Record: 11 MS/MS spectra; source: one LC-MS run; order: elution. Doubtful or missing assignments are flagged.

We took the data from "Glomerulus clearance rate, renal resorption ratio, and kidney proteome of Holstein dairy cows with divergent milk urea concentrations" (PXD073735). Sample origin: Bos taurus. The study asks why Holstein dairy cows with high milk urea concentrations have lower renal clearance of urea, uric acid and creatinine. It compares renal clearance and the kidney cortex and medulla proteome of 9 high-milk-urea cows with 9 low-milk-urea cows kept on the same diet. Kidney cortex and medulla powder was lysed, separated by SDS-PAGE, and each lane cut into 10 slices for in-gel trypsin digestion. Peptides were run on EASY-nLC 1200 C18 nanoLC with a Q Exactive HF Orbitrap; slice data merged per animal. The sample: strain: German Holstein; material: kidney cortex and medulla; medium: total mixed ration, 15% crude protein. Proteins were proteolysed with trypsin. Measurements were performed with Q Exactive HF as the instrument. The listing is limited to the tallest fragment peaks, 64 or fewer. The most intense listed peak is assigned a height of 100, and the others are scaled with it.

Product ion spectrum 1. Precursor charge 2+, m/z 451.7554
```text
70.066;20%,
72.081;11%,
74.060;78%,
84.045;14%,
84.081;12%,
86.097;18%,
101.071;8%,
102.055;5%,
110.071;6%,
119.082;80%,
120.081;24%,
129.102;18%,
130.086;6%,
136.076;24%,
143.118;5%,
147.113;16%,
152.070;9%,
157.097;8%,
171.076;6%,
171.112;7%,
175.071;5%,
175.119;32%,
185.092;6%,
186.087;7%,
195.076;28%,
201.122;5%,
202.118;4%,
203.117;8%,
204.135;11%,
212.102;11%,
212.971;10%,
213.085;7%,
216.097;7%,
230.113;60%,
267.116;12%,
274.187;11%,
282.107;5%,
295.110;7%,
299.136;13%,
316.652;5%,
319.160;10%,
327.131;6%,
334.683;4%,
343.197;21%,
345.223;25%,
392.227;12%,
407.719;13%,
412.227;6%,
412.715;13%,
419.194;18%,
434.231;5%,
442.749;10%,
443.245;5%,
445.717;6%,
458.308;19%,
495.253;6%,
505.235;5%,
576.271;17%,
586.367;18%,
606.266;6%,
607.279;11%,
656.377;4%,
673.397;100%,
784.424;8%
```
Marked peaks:
* 175.12 = y1 +R
* 274.19 = y2 +V
* 345.22 = y3 +A
* 458.31 = y4 +L
* 586.37 = y5 +Q
* 673.40 = y6 +S
* 230.11 = b2 +TQ
* 656.38 = y6-NH3
* 784.42 = y7-NH3
* 392.23 = y7-H2O++
* 212.10 = b2-H2O
* 213.09 = b2-NH3
* 299.14 = b3-H2O
* 74.06 = a1
* 202.12 = a2
* 442.75 = prec-H2O++
* 443.25 = prec-NH3++
* 143.12 = int(AV-CO)
* 171.11 = int(AV)
* 216.10 = int(QS)
* 72.08 = immonium V
* 84.05 = immonium Q-NH3
* 86.10 = immonium L/I
* 101.07 = immonium Q
Leading candidate: TQSQLAVR (0.99)

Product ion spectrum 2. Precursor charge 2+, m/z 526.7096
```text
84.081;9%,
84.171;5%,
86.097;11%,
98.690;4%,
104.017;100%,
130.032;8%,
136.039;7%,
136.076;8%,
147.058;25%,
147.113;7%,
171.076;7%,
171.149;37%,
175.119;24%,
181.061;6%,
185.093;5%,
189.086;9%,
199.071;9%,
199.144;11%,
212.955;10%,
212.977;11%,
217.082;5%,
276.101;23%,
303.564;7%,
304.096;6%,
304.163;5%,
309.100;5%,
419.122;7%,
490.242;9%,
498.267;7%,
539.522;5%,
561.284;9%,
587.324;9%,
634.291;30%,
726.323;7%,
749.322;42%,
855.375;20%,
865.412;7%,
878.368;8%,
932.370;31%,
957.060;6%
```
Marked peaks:
* 175.12 = y1 +R
* 304.16 = y2 +E
* 490.24 = y3 +W
* 634.29 = y5 +GS
* 749.32 = y6 +D
* 878.37 = y7 +E
* 304.10 = b2 +C(+71.04)E
* 419.12 = b3 +D
* 147.06 = a1
* 276.10 = a2
Leading candidate: C(+71.04)EDGSWER (0.99)

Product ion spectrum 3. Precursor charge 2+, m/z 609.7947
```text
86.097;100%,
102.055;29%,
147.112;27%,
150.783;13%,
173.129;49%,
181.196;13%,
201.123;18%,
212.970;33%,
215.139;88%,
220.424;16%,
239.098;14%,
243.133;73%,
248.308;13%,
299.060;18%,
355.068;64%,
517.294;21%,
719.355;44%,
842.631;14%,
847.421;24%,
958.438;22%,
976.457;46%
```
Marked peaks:
* 147.11 = y1 +K
* 517.29 = y4 +QLE
* 719.36 = y6 +SD
* 847.42 = y7 +Q
* 976.46 = y8 +E
* 243.13 = b2 +LE
* 958.44 = y8-H2O
* 215.14 = a2
* 86.10 = immonium L/I
* 102.06 = immonium E
Leading candidate: LEEQSDQLEK (0.99)

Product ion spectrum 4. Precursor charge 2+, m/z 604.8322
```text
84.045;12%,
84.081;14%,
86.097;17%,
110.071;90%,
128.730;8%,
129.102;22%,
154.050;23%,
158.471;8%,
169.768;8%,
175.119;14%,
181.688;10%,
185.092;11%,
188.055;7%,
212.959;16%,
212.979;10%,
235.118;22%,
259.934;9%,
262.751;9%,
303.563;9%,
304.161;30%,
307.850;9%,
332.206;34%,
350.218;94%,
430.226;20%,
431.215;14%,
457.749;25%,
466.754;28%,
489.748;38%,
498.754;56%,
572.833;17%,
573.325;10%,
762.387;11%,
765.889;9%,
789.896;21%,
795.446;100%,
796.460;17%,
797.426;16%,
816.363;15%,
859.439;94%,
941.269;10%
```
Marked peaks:
* 175.12 = y1 +R
* 762.39 = y6
* 859.44 = y7 +P
* 430.23 = y7++
* 498.75 = y8++ +H
* 350.22 = b3 +LVH
* 795.45 = y7-CH4SO
* 466.75 = y8-CH4SO++
* 332.21 = b3-H2O
* 572.83 = prec-CH4SO++
* 235.12 = int(HP)
* 84.05 = immonium Q-NH3
* 86.10 = immonium L/I
* 110.07 = immonium H
Leading candidate: LVHPALQQM(+15.99)R (0.90)

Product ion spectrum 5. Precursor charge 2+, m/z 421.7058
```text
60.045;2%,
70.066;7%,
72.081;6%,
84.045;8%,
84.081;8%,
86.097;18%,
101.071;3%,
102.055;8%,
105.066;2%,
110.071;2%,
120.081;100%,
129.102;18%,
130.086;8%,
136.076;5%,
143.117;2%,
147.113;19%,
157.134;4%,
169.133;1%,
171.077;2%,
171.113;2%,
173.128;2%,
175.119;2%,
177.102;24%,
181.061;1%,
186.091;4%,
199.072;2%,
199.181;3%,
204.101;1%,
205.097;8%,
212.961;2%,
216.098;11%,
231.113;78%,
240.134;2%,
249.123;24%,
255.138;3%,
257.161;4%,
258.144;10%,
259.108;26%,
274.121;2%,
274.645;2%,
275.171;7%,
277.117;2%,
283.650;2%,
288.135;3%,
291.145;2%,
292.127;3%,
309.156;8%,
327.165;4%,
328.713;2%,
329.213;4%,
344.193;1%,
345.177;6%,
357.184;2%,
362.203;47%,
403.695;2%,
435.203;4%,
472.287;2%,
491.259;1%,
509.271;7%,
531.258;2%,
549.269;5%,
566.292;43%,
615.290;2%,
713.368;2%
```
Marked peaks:
* 147.11 = y1 +K
* 275.17 = y2 +Q
* 362.20 = y3 +S
* 509.27 = y4 +F
* 255.14 = y4++
* 566.29 = y5 +G
* 283.65 = y5++
* 713.37 = y6 +F
* 357.18 = y6++
* 277.12 = b2 +EF
* 129.10 = y1-H2O
* 130.09 = y1-NH3
* 257.16 = y2-H2O
* 258.14 = y2-NH3
* 344.19 = y3-H2O
* 345.18 = y3-NH3
* 491.26 = y4-H2O
* 549.27 = y5-NH3
* 274.65 = y5-H2O++
* 259.11 = b2-H2O
* 102.06 = a1
* 249.12 = a2
* 177.10 = int(FG-CO)
* 205.10 = int(FG)
* 216.10 = int(SQ)
* 274.12 = int(GFS-H2O)
* 292.13 = int(GFS)
* 60.05 = immonium S
* 84.05 = immonium E-H2O
* 84.08 = immonium K-NH3
* 101.07 = immonium Q
* 120.08 = immonium F
Leading candidate: EFGFSQK (0.99)

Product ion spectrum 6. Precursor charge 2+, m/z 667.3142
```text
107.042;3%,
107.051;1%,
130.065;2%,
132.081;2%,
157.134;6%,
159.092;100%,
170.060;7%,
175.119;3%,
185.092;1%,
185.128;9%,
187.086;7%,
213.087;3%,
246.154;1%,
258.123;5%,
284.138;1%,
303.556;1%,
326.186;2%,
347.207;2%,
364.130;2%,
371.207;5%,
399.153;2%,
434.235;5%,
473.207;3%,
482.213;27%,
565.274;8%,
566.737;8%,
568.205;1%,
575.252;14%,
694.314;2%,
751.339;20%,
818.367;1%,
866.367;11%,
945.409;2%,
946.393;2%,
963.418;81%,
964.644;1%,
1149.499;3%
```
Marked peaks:
* 175.12 = y1 +R
* 246.15 = y2 +A
* 347.21 = y3 +T
* 434.24 = y4 +S
* 565.27 = y5 +M
* 694.31 = y6 +E
* 751.34 = y7 +G
* 866.37 = y8 +D
* 963.42 = y9 +P
* 482.21 = y9++
* 1149.50 = y10 +W
* 575.25 = y10++
* 185.13 = b2 +LA
* 371.21 = b3 +W
* 945.41 = y9-H2O
* 946.39 = y9-NH3
* 473.21 = y9-H2O++
* 566.74 = y10-NH3++
* 157.13 = a2
* 185.09 = int(PD-CO)
* 213.09 = int(PD)
* 258.12 = int(AW)
* 284.14 = int(WP)
* 399.15 = int(PDGE)
* 159.09 = immonium W
Leading candidate: LAWPDGEMSTAR (0.99)

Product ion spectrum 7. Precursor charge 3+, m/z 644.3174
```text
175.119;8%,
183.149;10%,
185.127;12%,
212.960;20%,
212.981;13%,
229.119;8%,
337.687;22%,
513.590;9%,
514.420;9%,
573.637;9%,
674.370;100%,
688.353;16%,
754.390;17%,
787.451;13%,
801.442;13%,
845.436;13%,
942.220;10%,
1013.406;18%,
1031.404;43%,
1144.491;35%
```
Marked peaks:
* 674.37 = y6
* 337.69 = y6++
* 787.45 = y7 +I
* 1031.40 = b9
* 1144.49 = b10 +I
* 1013.41 = b9-H2O
* 229.12 = int(DI)
Leading candidate: EYLHGDNSDIIPTDTIK (0.60)

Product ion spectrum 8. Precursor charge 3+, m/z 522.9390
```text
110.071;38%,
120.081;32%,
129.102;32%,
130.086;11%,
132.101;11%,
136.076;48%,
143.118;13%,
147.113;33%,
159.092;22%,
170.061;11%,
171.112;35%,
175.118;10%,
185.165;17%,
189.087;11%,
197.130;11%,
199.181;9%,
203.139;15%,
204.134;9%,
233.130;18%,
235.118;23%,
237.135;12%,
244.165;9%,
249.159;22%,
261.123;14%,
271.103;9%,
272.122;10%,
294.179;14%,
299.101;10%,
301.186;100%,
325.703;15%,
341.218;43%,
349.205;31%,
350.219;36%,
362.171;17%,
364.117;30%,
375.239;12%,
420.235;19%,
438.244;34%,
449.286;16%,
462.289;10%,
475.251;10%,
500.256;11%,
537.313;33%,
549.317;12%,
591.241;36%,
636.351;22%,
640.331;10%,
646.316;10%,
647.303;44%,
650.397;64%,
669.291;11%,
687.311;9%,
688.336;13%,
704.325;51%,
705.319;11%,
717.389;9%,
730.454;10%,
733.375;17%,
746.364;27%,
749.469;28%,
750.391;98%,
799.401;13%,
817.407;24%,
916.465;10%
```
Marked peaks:
* 147.11 = y1 +K
* 349.21 = y3 +TT
* 462.29 = y4 +I
* 549.32 = y5 +S
* 636.35 = y6 +S
* 750.39 = y7 +N
* 364.12 = b3 +DTM(+15.99)
* 591.24 = b5 +LN
* 704.33 = b6 +I
* 817.41 = b7 +I
* 129.10 = y1-H2O
* 130.09 = y1-NH3
* 733.38 = y7-NH3
* 717.39 = y13-H2O++
* 799.40 = b7-H2O
* 189.09 = a2
* 341.22 = int(LNI)
Leading candidate: DTM(+15.99)LNIINSSITTK (0.99)
Likely co-fragmented peptide: TPYLGDVAVIVHPGK, 3+, precursor 522.63. Ions: y2 204.13, y3 301.19, b3 362.17, y4 438.24, b4 475.25, y5 537.31, b6 647.30, y6 650.40, b7 746.36, b9 916.47

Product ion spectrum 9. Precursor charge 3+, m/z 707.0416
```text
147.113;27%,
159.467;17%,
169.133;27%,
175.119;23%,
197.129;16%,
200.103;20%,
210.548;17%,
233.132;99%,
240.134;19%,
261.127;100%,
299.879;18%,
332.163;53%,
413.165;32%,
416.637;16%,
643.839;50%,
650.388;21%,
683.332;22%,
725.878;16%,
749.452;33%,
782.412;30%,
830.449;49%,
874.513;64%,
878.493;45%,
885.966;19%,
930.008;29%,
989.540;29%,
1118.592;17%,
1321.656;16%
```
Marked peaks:
* 147.11 = y1 +K
* 650.39 = y5
* 749.45 = y6 +V
* 878.49 = y7 +E
* 1321.66 = y11
* 830.45 = y14++ +PLK
* 930.01 = y16++ +AQ
* 261.13 = b2 +M(+15.99)L
* 332.16 = b3 +A
* 885.97 = y15-NH3++
* 197.13 = b2-CH4SO
* 233.13 = a2
* 200.10 = int(AQ)
* 683.33 = int(PLKDND)
Leading candidate: M(+15.99)LAQPLKDNDVEVYNIIK (0.90)

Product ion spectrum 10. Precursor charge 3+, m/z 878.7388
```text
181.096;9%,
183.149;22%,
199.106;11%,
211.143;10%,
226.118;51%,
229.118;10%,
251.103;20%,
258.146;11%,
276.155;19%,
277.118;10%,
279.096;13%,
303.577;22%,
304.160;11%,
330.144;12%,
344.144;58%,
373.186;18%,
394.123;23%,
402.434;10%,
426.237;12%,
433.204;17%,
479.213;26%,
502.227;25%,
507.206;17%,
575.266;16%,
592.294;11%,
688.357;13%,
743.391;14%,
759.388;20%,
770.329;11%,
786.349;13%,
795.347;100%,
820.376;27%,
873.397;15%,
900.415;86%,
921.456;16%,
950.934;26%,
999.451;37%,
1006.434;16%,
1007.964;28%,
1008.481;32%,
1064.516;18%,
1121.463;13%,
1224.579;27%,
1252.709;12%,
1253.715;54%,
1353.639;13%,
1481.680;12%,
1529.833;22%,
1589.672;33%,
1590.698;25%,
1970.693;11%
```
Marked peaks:
* 276.16 = y2 +EK
* 820.38 = y7
* 1006.43 = y9 +AD
* 1121.46 = y10 +D
* 1589.67 = y14
* 795.35 = y14++
* 900.42 = y16++ +PL
* 950.93 = y17++ +T
* 1007.96 = y18++ +N
* 1064.52 = y19++ +L
* 229.12 = b2 +LD
* 344.14 = b3 +D
* 507.21 = b4 +Y
* 258.15 = y2-H2O
* 786.35 = y14-H2O++
* 999.45 = y18-NH3++
* 479.21 = a4
* 181.10 = int(TP-H2O)
* 183.15 = int(PL-CO)
* 199.11 = int(TP)
* 211.14 = int(PL)
* 251.10 = int(DY-CO)
* 279.10 = int(DY)
* 394.12 = int(DDY)
Leading candidate: LDDYLNTPLPEEIDADTRGDDEK (0.99)

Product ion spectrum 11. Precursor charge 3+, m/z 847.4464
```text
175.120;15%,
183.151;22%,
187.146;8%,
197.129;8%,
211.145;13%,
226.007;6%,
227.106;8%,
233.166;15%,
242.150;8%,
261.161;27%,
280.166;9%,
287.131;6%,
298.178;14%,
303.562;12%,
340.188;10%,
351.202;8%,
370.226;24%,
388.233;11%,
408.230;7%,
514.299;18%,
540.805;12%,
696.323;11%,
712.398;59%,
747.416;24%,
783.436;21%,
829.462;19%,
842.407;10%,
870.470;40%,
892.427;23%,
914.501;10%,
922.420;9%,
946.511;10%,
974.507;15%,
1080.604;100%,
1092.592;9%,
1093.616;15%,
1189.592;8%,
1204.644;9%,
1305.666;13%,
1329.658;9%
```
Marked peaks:
* 175.12 = y1 +R
* 712.40 = y6
* 783.44 = y7 +A
* 870.47 = y8 +S
* 1080.60 = y10 +PL
* 540.81 = y10++
* 261.16 = b2 +FL
* 408.23 = b3 +F
* 747.42 = b6 +PEL
* 287.13 = y2-NH3
* 1329.66 = b12-H2O
* 233.17 = a2
* 183.15 = int(LP-CO)
* 211.15 = int(LP)
* 280.17 = int(PLS-H2O)
* 298.18 = int(PLS)
* 340.19 = int(PEL)
Leading candidate: FLFPELPEEGSTIPLSAPLPTER (0.90)